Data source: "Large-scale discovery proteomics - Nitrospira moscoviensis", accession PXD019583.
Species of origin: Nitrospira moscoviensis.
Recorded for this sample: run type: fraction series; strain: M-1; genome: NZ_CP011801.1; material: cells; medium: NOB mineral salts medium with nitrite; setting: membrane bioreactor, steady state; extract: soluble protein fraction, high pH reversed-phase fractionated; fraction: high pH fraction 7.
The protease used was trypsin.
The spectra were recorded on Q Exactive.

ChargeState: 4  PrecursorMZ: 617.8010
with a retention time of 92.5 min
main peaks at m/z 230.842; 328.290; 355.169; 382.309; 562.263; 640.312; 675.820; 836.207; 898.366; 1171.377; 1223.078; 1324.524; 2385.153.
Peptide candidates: {"KM[Oxidation]DTFIHYAVGAAQMAVDDAGLK": "60%", "none of these": "40%"}
Identified fragments: b11++ (640.312); b12++ (675.820); b9++ (562.263)